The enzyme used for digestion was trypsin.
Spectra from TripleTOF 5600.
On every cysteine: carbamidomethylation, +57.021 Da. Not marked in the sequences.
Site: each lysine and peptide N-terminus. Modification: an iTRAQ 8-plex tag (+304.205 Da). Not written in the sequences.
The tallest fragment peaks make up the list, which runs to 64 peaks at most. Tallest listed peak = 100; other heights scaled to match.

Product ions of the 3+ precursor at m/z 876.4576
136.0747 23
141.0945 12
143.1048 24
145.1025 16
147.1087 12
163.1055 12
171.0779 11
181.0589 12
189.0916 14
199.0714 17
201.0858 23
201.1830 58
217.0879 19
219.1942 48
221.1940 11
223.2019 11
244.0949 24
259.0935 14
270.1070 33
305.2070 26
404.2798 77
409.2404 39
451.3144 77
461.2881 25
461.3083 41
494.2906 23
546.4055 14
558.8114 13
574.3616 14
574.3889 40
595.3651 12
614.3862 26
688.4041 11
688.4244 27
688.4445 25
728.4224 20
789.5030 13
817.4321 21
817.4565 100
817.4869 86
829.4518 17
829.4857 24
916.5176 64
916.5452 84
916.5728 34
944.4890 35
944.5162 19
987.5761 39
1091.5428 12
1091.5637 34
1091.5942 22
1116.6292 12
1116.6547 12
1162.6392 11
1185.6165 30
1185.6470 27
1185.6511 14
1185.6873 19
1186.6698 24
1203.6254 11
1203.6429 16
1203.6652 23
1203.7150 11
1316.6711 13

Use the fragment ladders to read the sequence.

The 3+ precursor at m/z 876.4576 corresponds to a neutral mass of 2626.351 Da.

y ladder, starting at 19.018 for water plus a proton, read from the C-terminus:
y1 451.3144: +432.2966 = K(+304.21)
y2 614.3862: +163.0718 = Y
y3 728.4224: +114.0362 = N
y4 829.4857: +101.0633 = T
y6 1091.5637: +262.0780 = a gap that could be D + F, or D + M(+15.99), or M + M
End of the y ladder to MH+: 1535.79 = an unread stretch

b ladder (N-terminus first), start = proton (1.007):
b1 404.2798: +403.2725 = V with the terminal +304.21
b2 461.3083: +57.0285 = G
b3 574.3889: +113.0806 = L/I
b4 688.4244: +114.0355 = N
b5 817.4869: +129.0625 = E
b6 916.5452: +99.0583 = V
b7 987.5761: +71.0309 = A
b8 1116.6292: +129.0531 = E
b9 1203.6429: +87.0137 = S

Between the cleavages of b 1203.6429 and y 1091.5637, by the precursor mass: 333.16 = a gap that could be F + W

These steps get as far as VGLNEVAES[333.16 Da][262.0780 Da]TNYK, leaving the gaps open. L is written for L/I.

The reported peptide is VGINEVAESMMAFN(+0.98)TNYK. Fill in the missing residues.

The gap of 333.16 is MMA, calculated 333.118.
The gap of 262.0780 is FN(+0.98), calculated 262.095.
Its calculated mass is 2626.323 Da, and the precursor gives 2626.351.

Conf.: very high, 98%
Marked peaks: b5 = 817.4869; b6 = 916.5452; b1 = 404.2798; y1 = 451.3144; b2 = 461.3083; b3 = 574.3889; b7 = 987.5761; y5 = 944.4890; y6 = 1091.5637; b9-H2O = 1185.6470; b4 = 688.4244; y2 = 614.3862; y4 = 829.4857; int(AE) = 201.0858; immonium Y = 136.0747; y3 = 728.4224; b9 = 1203.6429; b10-H2O = 1316.6711; b8 = 1116.6292